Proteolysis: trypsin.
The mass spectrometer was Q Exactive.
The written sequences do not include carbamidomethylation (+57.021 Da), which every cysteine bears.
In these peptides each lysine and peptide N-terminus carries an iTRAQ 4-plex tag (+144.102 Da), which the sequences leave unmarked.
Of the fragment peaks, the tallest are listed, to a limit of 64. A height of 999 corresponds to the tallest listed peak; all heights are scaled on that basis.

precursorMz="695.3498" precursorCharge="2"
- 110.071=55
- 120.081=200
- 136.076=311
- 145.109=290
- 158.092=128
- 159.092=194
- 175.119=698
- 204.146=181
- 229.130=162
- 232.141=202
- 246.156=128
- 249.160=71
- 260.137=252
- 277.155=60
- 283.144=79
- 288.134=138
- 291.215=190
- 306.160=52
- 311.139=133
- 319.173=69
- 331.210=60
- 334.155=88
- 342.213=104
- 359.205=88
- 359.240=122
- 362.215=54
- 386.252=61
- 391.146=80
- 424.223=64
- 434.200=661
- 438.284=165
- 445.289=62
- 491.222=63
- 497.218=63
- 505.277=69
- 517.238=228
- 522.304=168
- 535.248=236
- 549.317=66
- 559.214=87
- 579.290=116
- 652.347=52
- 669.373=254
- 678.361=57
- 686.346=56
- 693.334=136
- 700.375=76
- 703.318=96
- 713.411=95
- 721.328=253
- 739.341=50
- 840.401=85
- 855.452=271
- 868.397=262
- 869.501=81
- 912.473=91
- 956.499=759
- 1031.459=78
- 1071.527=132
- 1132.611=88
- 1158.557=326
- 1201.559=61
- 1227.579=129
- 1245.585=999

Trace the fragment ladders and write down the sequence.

The neutral mass calculated from the precursor m/z 695.3498 and charge 2+ is 1388.685 Da.

The y series is read from the C-terminus and starts from water plus a proton (19.018):
y1 175.119: +156.101 = R
y2 246.156: +71.037 = A
y3 359.240: +113.084 = L/I
y4 522.304: +163.064 = Y
y5 669.373: +147.069 = F
y6 855.452: +186.079 = W
y7 956.499: +101.047 = T
y8 1071.527: +115.028 = D
y9 1158.557: +87.030 = S
Taking the last y ion from MH+ leaves 231.14 = S with the terminal +144.10

Starting from a proton (1.007), the b series reads from the N-terminus:
b1 232.141: +231.134 = S with the terminal +144.10
b2 319.173: +87.032 = S
b3 434.200: +115.027 = D
b4 535.248: +101.048 = T
b5 721.328: +186.080 = W
b6 868.397: +147.069 = F
b7 1031.459: +163.062 = Y
Remainder from the last b ion to MH+ minus water: 340.22 = a gap (residues unknown)

matched_peptide = SSDTWFYLAR; calculated_mass = 1388.685 Da. Telling L from I takes more than these masses.

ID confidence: near certain
Fragment assignments:
- y1 +R, 175.119
- y2 +A, 246.156
- y3 +L, 359.240
- y4 +Y, 522.304
- y5 +F, 669.373
- y6 +W, 855.452
- y7 +T, 956.499
- y8 +D, 1071.527
- y9 +S, 1158.557
- b1 +S, 232.141
- b2 +S, 319.173
- b3 +D, 434.200
- b4 +T, 535.248
- b5 +W, 721.328
- b6 +F, 868.397
- b7 +Y, 1031.459
- y1-NH3, 158.092
- y2-NH3, 229.130
- y3-NH3, 342.213
- y4-NH3, 505.277
- y5-NH3, 652.347
- b4-H2O, 517.238
- b5-H2O, 703.318
- a1, 204.146
- a5, 693.334
- a6, 840.401
- precursor-H2O 2+, 686.346
- internal YL-CO, 249.160
- internal TW-CO, 260.137
- internal YL, 277.155
- internal FY-CO, 283.144
- internal TW, 288.134
- internal WF-CO, 306.160
- internal FY, 311.139
- internal WF, 334.155
- internal FYL, 424.223
- internal WFY, 497.218
- imm. F, 120.081
- imm. Y, 136.076
- imm. W, 159.092
- tag ion, 145.109